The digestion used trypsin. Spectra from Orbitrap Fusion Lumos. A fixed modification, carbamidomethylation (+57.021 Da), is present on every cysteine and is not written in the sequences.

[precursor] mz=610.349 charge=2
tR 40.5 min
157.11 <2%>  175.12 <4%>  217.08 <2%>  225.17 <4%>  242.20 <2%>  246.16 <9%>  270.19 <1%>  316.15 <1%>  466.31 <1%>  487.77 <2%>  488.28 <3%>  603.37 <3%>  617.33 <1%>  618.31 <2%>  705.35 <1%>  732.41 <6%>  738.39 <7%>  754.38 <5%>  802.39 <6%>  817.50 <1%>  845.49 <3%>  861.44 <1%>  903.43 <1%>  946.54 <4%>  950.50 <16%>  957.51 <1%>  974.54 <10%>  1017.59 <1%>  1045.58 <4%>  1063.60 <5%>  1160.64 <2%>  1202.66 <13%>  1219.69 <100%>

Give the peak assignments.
{"y_1-H2O": 157.11, "y_1": 175.12, "a_2": 242.20, "y_2": 246.16, "b_2": 270.19, "b_4": 466.31, "b_8++": 487.77, "y_4": 488.28, "b_5": 603.37, "y_5": 617.33, "b_6": 732.41, "y_6": 754.38, "a_7": 817.50, "b_7": 845.49, "a_8": 946.54, "y_8": 950.50, "b_8-NH3": 957.51, "b_8": 974.54, "a_9": 1017.59, "b_9": 1045.58, "y_9": 1063.60, "precursor": 1219.69}

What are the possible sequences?
RIPVHELEAR
Estimated probability: 99%
Probable second peptide in the scan: TDVTPSPM[Oxidation]AQR [z=2] - b_2 217.08, b_3 316.15, y_5 618.31, y_7 802.39, y_8 903.43